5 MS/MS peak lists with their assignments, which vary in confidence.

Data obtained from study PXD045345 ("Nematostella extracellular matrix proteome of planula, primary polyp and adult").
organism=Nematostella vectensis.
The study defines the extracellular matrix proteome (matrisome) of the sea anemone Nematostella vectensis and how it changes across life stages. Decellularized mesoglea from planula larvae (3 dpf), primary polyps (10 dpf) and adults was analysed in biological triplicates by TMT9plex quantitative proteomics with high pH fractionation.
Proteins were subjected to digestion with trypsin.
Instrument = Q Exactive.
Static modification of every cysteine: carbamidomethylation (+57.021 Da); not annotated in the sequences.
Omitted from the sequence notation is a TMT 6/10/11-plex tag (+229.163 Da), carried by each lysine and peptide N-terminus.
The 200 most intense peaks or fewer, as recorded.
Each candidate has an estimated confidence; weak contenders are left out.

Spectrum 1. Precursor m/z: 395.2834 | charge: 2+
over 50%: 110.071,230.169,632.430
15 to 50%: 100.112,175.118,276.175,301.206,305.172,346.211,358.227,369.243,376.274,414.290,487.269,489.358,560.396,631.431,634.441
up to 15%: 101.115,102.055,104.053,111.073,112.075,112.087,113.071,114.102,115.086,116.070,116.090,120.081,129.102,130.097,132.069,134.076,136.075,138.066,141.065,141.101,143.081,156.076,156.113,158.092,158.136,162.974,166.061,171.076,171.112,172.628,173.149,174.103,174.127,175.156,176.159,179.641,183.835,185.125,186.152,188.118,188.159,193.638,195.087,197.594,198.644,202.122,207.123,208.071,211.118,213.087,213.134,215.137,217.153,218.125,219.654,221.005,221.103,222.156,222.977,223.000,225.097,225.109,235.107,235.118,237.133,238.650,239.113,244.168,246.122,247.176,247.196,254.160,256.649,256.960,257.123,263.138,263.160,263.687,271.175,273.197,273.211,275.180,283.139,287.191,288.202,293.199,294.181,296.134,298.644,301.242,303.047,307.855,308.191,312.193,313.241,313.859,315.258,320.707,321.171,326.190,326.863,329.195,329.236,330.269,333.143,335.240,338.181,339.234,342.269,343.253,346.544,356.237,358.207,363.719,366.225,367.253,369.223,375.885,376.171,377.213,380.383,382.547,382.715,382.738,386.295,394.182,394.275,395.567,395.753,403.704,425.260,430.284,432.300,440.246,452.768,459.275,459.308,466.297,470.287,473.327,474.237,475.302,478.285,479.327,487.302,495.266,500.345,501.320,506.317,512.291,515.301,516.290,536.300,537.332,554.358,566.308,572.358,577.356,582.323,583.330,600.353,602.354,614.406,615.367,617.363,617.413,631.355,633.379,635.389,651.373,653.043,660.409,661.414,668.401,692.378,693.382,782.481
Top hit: none found
Neutral mass: 788.552 Da

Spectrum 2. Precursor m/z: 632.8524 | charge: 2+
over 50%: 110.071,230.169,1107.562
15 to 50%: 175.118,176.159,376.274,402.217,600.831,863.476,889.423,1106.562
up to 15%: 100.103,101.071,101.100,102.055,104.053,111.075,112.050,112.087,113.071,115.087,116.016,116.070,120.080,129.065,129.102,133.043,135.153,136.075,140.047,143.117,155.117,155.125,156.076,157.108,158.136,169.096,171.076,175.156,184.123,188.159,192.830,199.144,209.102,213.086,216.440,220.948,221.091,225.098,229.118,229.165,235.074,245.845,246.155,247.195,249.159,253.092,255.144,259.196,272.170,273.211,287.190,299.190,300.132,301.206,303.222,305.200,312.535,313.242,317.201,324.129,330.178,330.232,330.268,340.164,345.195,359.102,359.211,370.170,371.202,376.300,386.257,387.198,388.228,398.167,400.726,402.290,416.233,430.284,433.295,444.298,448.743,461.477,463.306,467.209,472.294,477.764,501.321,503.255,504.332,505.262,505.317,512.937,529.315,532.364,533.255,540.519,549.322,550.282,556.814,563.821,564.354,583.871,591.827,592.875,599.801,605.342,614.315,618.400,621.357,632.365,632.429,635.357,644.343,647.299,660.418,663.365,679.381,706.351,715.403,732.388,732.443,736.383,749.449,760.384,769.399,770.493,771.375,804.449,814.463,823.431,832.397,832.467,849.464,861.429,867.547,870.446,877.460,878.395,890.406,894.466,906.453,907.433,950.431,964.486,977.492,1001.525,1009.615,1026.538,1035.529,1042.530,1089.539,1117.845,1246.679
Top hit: GDMNLEK
ID confidence: 85%
Protein: Transcription termination factor 3, mitochondrial (NEMVEDRAFT_v1g237922, A7RFS4); Neutral mass: 1263.690 Da; Residues whose order the peaks leave open: none
Fragment ions: 376.274 (y1), 505.317 (y2), 618.400 (y3), 732.443 (y4), 863.476 (y5), 287.190 (b1), 402.217 (b2), 533.255 (b3), 647.299 (b4), 760.384 (b5), 889.423 (b6), 259.196 (a1), 505.262 (a3), 732.388 (a5), 861.429 (a6), 102.055 (immonium E), 104.053 (immonium M), 230.169 (whole tag)

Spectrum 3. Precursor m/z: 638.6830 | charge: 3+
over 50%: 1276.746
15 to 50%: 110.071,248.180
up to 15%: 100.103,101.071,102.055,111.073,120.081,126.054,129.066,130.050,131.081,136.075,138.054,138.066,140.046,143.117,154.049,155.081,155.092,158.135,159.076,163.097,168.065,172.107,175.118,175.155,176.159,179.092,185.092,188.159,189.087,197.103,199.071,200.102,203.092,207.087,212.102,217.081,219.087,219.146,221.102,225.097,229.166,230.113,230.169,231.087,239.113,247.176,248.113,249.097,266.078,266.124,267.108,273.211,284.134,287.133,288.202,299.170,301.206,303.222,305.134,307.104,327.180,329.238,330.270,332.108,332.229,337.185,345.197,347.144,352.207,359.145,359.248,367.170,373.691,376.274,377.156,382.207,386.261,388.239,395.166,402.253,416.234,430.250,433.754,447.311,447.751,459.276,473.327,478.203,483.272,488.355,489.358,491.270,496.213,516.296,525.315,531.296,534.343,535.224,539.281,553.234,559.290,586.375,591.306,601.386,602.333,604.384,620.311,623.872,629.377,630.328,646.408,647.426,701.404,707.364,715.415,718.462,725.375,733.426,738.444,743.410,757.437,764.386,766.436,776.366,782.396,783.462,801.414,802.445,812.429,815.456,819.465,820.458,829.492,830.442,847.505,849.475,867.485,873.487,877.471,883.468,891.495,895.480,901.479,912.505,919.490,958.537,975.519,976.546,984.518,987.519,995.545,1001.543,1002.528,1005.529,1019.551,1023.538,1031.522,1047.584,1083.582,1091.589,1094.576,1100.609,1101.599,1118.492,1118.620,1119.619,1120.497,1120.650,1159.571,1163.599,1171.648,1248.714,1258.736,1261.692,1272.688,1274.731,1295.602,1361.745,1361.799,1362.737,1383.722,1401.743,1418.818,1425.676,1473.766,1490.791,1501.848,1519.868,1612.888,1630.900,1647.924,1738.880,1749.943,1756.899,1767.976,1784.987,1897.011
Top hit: unknown
Neutral mass: 1913.027 Da

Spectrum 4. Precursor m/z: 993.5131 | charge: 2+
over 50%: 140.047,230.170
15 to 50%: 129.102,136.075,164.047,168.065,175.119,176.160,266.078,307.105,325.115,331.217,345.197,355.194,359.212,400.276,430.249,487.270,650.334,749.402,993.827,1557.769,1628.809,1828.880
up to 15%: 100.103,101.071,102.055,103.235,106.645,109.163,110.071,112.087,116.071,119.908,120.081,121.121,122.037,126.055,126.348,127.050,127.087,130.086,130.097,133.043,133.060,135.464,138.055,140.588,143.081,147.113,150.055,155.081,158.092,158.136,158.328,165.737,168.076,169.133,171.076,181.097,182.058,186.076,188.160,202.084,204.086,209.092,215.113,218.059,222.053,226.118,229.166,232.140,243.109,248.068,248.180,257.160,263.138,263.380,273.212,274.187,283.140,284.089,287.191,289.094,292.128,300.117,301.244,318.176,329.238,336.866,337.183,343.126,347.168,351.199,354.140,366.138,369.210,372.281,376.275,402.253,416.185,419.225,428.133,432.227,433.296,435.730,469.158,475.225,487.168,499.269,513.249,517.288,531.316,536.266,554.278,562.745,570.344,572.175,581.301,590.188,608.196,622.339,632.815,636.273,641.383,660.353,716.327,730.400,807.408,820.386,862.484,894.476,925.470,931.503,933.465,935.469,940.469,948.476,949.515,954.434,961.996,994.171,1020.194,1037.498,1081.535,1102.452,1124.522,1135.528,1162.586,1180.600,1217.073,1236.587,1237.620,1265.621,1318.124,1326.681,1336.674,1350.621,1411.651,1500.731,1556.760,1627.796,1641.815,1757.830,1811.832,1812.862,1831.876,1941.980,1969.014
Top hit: EAGYVLSTEYQNQVR
ID confidence: 99%
Protein: Mitochondrial nucleoid factor 1 (NEMVEDRAFT_v1g246906, A7SR97); Neutral mass: 1985.012 Da; Residues whose order the peaks leave open: T8-E9, Y10-Q13
Fragment ions: 175.119 (y1), 274.187 (y2), 807.408 (y6), 1037.498 (y8), 1124.522 (y9), 1237.620 (y10), 1336.674 (y11), 1556.760 (y13), 1627.796 (y14), 359.212 (b1), 430.249 (b2), 487.270 (b3), 650.334 (b4), 749.402 (b5), 862.484 (b6), 949.515 (b7), 158.092 (y1-NH3), 257.160 (y2-NH3), 931.503 (b7-H2O), 331.217 (a1), 622.339 (a4), 292.128 (AGY internal), 101.071 (immonium Q), 102.055 (immonium E), 112.087 (immonium R-NH3), 136.075 (immonium Y), 230.170 (whole tag)

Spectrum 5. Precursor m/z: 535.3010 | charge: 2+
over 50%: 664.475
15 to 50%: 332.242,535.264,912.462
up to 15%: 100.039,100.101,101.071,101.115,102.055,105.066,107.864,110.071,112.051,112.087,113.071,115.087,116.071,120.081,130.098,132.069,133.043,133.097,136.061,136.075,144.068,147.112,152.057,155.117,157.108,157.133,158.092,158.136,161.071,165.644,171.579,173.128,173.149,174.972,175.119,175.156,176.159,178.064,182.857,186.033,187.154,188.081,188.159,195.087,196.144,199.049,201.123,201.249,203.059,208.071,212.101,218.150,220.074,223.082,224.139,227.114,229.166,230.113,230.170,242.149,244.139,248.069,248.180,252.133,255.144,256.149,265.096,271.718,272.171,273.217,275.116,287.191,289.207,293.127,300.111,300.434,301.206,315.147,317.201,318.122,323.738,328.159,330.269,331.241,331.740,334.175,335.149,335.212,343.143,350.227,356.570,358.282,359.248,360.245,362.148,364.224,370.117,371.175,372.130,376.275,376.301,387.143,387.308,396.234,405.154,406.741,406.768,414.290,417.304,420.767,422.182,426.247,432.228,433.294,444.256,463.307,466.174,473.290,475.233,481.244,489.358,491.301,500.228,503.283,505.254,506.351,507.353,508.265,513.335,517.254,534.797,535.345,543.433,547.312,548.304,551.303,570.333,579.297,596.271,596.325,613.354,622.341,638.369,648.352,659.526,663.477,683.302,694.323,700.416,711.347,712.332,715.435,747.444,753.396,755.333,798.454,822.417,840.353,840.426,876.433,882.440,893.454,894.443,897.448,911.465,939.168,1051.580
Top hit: unidentified
Neutral mass: 1068.587 Da